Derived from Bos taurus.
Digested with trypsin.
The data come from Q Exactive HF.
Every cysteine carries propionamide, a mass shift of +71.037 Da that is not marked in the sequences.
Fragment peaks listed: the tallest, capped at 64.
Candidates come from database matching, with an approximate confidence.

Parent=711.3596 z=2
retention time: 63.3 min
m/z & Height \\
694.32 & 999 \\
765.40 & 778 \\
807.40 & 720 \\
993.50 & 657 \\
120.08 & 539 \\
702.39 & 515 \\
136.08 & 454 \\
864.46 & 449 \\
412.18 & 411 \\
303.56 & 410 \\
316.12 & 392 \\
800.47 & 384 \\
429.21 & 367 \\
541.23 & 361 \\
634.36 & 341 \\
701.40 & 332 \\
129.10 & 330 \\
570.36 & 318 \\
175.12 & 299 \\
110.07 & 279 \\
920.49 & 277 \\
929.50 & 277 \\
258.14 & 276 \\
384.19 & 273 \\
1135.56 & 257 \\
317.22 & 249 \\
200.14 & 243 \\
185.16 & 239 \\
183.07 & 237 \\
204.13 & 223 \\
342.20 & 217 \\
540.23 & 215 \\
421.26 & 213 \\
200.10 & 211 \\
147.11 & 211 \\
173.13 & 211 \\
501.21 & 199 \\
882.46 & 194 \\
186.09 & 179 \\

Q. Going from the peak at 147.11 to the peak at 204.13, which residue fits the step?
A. Observed 57.02, residue mass 57.02, matched to glycine (G).

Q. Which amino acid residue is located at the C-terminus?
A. K, that is, lysine.

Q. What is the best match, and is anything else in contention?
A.
1) SGGNLEVMGLM(ox)LGK - 0.98

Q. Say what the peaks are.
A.
- 129.10: y1-H2O
- 147.11: y1
- 204.13: y2
- 316.12: b4
- 317.22: y3
- 412.18: b5-NH3
- 429.21: b5
- 541.23: b6-NH3
- 570.36: y6-CH4SO
- 634.36: y6
- 701.40: y7-CH4SO
- 765.40: y7
- 800.47: y8-CH4SO
- 864.46: y8
- 993.50: y9